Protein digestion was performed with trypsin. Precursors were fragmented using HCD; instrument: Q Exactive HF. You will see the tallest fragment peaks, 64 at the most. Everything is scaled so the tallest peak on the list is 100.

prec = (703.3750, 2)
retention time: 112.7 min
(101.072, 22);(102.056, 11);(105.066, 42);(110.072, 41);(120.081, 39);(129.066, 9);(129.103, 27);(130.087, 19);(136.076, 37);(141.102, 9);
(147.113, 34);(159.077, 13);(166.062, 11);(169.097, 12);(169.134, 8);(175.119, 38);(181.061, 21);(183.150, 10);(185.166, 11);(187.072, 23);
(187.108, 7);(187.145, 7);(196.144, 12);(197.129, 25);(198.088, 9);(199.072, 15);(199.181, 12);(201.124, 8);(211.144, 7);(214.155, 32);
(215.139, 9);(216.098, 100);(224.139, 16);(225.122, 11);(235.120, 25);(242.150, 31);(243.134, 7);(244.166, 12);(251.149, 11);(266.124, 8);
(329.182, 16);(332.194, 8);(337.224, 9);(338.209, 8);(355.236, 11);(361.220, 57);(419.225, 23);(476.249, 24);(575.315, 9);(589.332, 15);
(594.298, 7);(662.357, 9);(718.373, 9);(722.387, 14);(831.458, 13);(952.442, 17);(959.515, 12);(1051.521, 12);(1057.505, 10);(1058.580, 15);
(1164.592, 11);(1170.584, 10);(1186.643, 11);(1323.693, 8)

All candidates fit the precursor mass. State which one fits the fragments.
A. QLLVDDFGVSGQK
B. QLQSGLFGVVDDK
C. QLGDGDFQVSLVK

Select A (QLLVDDFGVSGQK).

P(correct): 0.99
Annotation:
ion	m/z
y1	147.11
y3	332.19
y4	419.23
y6	575.32
y7	722.39
y9	952.44
y10	1051.52
y11	1164.59
b2	242.15
b3	355.24
y1-H2O	129.10
y1-NH3	130.09
b2-H2O	224.14
b2-NH3	225.12
b3-H2O	337.22
b3-NH3	338.21
b10-NH3	1057.51
a1	101.07
a2	214.16
imm(F)	120.08
Looks chimeric with: SQLQSQLHQVQLELDSVR (3+, m/z 703.38): y1 175.12, b2 216.10, b3 329.18, y3 361.22, y4 476.25, y5 589.33, y6 718.37, y7 831.46, y8 959.52, y9 1058.58, y10 1186.64